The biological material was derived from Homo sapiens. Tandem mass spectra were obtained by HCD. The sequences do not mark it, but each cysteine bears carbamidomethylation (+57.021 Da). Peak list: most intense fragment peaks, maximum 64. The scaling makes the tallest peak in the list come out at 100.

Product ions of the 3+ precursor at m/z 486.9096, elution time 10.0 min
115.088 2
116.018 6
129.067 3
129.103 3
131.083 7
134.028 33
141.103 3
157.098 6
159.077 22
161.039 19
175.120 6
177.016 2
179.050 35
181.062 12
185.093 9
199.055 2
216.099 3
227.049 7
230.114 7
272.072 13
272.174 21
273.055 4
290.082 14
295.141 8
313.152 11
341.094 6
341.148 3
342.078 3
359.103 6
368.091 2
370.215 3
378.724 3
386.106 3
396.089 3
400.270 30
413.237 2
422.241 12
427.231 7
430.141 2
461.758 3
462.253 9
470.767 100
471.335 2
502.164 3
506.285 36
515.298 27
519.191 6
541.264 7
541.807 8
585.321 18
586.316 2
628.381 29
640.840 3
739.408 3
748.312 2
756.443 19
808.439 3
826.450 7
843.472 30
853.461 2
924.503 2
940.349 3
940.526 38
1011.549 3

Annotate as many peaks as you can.
y1 +R (175.120), y2 +P (272.174), y3 +K (400.270), y4 +D (515.298), y5 +L (628.381), y6 +Q (756.443), y6^2 (378.724), y7 +S (843.472), y7^2 (422.241), y8 +P (940.526), y8^2 (470.767), y9^2 +A (506.285), y10^2 +A (541.807), y11^2 +S (585.321), b2 +CQ(deam) (290.082), b5 +SAA (519.191), y6-NH3 (739.408), y6-NH3^2 (370.215), y7-NH3 (826.450), y7-H2O^2 (413.237), y8-H2O^2 (461.758), y8-NH3^2 (462.253), y12-H2O^2 (640.840), b2-H2O (272.072), b2-NH3 (273.055), b3-H2O (359.103), b4-H2O (430.141), b5-NH3 (502.164), SA-CO internal (131.083), PS-CO internal (157.098), SA internal (159.077), PS internal (185.093), SQ internal (216.099), SAA internal (230.114), PSQ-H2O internal (295.141), PSQ internal (313.152), PSQLD internal (541.264)

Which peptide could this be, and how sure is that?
{"CQ(deam)SAAPSQLDKPR": "99%"}